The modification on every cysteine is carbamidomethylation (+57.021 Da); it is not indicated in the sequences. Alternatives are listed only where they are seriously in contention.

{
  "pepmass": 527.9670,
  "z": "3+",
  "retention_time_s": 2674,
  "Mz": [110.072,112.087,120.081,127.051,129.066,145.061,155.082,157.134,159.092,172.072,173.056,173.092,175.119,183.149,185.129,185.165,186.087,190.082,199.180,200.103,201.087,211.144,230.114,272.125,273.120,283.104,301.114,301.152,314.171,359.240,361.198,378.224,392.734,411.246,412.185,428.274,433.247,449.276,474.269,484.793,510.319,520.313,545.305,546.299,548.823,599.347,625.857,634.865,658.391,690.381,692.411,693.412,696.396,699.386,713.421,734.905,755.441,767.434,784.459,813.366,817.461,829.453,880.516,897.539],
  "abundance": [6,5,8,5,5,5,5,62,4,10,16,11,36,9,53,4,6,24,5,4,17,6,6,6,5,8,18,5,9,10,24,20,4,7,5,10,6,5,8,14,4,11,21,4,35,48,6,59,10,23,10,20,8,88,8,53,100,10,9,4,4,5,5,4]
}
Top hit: LAEATGAALAWVPRR
Estimated confidence: 99%
Mods: none; Molecular formula: C71H116N22O19; Theoretical neutral mass: 1580.8787 Da; Explained intensity: 63%; Bonds covered: 12 of 14; Protein match: NADH-quinone oxidoreductase (nuoG, Q0RRW2); Location: 503-517; Taxon: Frankia alni; Neutral mass: 1580.879 Da; Residues the ladder does not order: W11-V12, P13-R14
Peak labels:
* 112.087 = immonium R-NH3
* 129.066 = int. GA
* 155.082 = int. AT-H2O
* 157.134 = a2
* 159.092 = immonium W
* 173.092 = int. AT
* 175.119 = y1
* 185.129 = b2
* 200.103 = int. GAA
* 201.087 = int. AE
* 230.114 = int. ATG
* 272.125 = int. AEA
* 301.152 = int. ATGA
* 314.171 = b3
* 392.734 = y6++
* 411.246 = y3-NH3
* 428.274 = y3
* 449.276 = y7++
* 484.793 = y8++
* 510.319 = y4-NH3
* 520.313 = y9++
* 548.823 = y10++
* 599.347 = y11++
* 625.857 = y12-H2O++
* 634.865 = y12++
* 690.381 = y13-H2O++
* 696.396 = y5-NH3
* 699.386 = y13++
* 713.421 = y5
* 734.905 = y14++
* 767.434 = y6-NH3
* 784.459 = y6
* 880.516 = y7-NH3
* 897.539 = y7

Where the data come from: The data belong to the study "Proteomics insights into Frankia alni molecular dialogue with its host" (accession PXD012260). The biological material was derived from Frankia alni ACN14a. Sample details: strain: ACN14a. Digestion was done with trypsin. Source instrument: Q Exactive.